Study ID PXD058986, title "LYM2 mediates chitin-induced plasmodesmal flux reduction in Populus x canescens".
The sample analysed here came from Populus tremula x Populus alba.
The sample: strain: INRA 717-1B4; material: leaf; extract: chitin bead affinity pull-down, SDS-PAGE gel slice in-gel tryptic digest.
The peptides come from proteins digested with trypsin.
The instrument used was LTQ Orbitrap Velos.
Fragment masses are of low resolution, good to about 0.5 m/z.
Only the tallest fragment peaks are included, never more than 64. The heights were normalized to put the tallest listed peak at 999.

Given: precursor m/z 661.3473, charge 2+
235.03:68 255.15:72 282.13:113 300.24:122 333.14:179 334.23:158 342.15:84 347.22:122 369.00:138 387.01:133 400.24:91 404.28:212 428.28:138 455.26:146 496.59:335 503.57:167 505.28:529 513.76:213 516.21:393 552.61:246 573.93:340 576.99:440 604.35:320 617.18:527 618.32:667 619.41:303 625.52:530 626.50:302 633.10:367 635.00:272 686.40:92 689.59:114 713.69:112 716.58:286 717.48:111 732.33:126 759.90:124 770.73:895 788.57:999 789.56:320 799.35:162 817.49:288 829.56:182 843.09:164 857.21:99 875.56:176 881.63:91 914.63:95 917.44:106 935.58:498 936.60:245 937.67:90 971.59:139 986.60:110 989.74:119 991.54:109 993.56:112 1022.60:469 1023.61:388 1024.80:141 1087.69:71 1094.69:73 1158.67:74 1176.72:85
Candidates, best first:
* GGGGASFGIITAWK, 98%
Mods: none; Formula: C61H92N16O17; Calculated mass: 1320.6826 Da; Matched intensity: 42%; Order not fixed by the main ion series: G3-A5, G8-I9, W13-K14
Fragment ions:
235.03 68 ?
255.15 72 ?
282.13 113 b5-H2O
300.24 122 b5
333.14 179 y2
334.23 158 ?
342.15 84 ?
347.22 122 ?
369.00 138 ?
387.01 133 ?
400.24 91 ?
404.28 212 y3
428.28 138 ?
455.26 146 ?
496.59 335 ?
503.57 167 ?
505.28 529 y4
513.76 213 ?
516.21 393 ?
552.61 246 ?
573.93 340 ?
576.99 440 ?
604.35 320 y12++
617.18 527 ?
618.32 667 y5
619.41 303 y5 13C
625.52 530 ?
626.50 302 ?
633.10 367 y13++
635.00 272 ?
686.40 92 b9-H2O
689.59 114 ?
713.69 112 ?
716.58 286 ?
717.48 111 ?
732.33 126 ?
759.90 124 ?
770.73 895 ?
788.57 999 y7
789.56 320 y7 13C
799.35 162 ?
817.49 288 b10
829.56 182 ?
843.09 164 ?
857.21 99 ?
875.56 176 ?
881.63 91 ?
914.63 95 ?
917.44 106 ?
935.58 498 y8
936.60 245 y8 13C
937.67 90 ?
971.59 139 b12-H2O
986.60 110 ?
989.74 119 ?
991.54 109 ?
993.56 112 ?
1022.60 469 y9
1023.61 388 y9 13C
1024.80 141 ?
1087.69 71 ?
1094.69 73 ?
1158.67 74 b13-NH3
1176.72 85 ?